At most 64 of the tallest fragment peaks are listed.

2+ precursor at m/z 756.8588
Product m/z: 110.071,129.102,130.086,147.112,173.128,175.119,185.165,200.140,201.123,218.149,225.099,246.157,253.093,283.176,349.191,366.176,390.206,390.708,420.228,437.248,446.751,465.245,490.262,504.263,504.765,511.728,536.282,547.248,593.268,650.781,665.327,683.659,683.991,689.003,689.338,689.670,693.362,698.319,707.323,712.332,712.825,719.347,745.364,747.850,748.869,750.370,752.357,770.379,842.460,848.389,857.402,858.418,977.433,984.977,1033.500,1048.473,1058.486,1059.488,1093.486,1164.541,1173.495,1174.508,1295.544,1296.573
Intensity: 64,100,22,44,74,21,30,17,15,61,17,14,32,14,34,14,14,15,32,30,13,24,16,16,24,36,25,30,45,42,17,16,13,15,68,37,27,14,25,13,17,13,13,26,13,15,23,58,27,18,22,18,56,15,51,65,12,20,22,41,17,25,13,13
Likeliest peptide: VLDHAEENNAAMAK
Confidence: very strong
Could also be: -
Chemical formula: C62H101N19O23S | Precursor error: -0.5 ppm | Matched intensity: 54% | Bonds covered: 12 of 13 | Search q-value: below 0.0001
Fragment ions: 129.102 = y1-H2O; 1048.473 = y10; 110.071 = imm(H); 218.149 = y2; 977.433 = y9; 593.268 = y11²⁺; 147.112 = y1; 650.781 = y12²⁺; 511.728 = b9²⁺; 349.191 = y3; 420.228 = y4; 253.093 = internal DH; 437.248 = a4; 185.165 = a2; 547.248 = b10²⁺; 747.850 = prec-H2O²⁺; 536.282 = b5; 707.323 = y13²⁺; 465.245 = b4; 1093.486 = b10; 130.086 = y1-NH3; 848.389 = y8; 225.099 = internal DH-CO; 200.140 = y2-H2O; 665.327 = b6; 201.123 = y2-NH3; 698.319 = y13-H2O²⁺; 366.176 = internal LDH; 719.347 = y7

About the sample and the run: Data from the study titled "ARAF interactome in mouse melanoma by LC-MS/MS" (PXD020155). Sample source (organism): Mus musculus. Sample details: strain: NRAS-mutated mouse melanoma cells; material: cultured melanoma cells; medium: HAM F-12 with 10% fetal bovine serum; extract: anti-ARAF immunoprecipitation, on-bead tryptic digest. The proteins were cleaved with trypsin. Which instrument and fragmentation? Q Exactive HF-X and HCD.